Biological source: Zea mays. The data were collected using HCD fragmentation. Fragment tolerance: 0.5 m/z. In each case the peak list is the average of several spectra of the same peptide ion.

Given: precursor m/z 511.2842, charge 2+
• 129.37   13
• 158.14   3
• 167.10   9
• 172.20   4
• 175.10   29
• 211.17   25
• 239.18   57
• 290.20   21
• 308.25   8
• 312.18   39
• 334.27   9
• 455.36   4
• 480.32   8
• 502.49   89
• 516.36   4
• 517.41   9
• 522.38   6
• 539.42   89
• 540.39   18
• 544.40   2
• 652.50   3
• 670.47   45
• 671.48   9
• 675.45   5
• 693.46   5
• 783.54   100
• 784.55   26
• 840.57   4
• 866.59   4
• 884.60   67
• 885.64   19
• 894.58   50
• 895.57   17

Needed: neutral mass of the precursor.
Mass (neutral) 1020.554 Da, computed as (m/z − 1.00728) × 2.

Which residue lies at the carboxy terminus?
R (arginine).

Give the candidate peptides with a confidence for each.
{"HTLMPLPGR": "99%"}

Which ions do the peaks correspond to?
{"y1-NH3": 158.14, "y1": 175.10, "a2": 211.17, "b2": 239.18, "b3-H2O": 334.27, "a4": 455.36, "p-H2O²⁺": 502.49, "y5-NH3": 522.38, "y5": 539.42, "y5 13C": 540.39, "y6-H2O": 652.50, "y6": 670.47, "y6 13C": 671.48, "b6-H2O": 675.45, "b6": 693.46, "y7": 783.54, "y7 13C": 784.55, "y8-H2O": 866.59, "y8": 884.60, "y8 13C": 885.64}

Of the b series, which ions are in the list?
b2 and b6.

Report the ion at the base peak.
The signal at m/z 783.54 is annotated y7: the last 7 residues (LMPLPGR), charge 1+.